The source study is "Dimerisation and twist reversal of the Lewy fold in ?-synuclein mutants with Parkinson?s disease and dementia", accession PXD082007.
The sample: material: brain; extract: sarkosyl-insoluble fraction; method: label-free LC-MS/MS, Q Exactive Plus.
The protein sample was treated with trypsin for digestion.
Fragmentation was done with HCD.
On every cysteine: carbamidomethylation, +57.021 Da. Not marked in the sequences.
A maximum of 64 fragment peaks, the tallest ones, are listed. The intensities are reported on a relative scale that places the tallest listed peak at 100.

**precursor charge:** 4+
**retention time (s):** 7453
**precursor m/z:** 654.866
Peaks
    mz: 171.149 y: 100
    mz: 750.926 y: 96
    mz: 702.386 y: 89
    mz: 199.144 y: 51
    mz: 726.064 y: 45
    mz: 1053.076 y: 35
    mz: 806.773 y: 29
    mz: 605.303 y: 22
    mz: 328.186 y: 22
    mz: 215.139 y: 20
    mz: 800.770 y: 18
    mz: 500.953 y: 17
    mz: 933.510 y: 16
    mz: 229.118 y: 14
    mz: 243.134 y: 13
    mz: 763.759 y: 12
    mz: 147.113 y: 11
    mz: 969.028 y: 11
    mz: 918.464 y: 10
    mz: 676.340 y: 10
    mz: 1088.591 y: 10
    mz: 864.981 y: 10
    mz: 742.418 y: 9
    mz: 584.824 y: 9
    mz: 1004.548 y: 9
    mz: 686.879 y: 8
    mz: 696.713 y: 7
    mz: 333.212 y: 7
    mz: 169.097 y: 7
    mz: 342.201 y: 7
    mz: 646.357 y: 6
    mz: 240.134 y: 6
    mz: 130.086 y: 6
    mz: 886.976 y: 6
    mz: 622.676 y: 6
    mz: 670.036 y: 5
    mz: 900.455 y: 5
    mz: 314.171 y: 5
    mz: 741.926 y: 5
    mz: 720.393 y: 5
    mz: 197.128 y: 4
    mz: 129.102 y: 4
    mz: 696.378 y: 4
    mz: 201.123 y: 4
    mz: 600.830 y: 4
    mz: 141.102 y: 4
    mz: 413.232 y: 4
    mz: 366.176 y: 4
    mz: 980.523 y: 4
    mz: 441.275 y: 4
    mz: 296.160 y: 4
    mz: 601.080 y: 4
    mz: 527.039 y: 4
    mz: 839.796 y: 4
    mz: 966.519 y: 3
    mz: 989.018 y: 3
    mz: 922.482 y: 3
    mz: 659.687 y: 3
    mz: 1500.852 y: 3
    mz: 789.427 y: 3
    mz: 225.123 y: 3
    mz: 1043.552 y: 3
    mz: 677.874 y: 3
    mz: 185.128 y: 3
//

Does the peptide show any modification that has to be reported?
No, none to report.

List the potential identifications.
VVEIAPAAHLDPQLRTRLTSDSVK
P(correct): 0.99

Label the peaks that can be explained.
171.149 = a2, 750.926 = y13^2, 702.386 = y19^3, 199.144 = b2, 726.064 = y20^3, 1053.076 = y19^2, 806.773 = y22^3, 605.303 = internal-PAAHLD, 328.186 = b3, 215.139 = internal-LT, 500.953 = y13^3, 933.510 = y16^2, 229.118 = internal-VE, 243.134 = internal-EI, 763.759 = y21^3, 147.113 = y1, 969.028 = y17^2, 1088.591 = y20^2, 864.981 = y15^2, 742.418 = y13-NH3^2, 1004.548 = y18^2, 333.212 = y3, 169.097 = internal-AP, 342.201 = internal-VEI, 646.357 = y17^3, 240.134 = internal-APA, 130.086 = y1-NH3, 622.676 = y16^3, 670.036 = y18^3, 314.171 = internal-EIA, 741.926 = y13-H2O^2, 197.128 = internal-LT-H2O, 129.102 = y1-H2O, 201.123 = internal-VE-CO, 141.102 = internal-AP-CO, 366.176 = internal-HLD, 441.275 = b4, 296.160 = internal-EIA-H2O, 839.796 = y23^3, 1500.852 = y13, 225.123 = internal-EI-H2O, 185.128 = internal-IA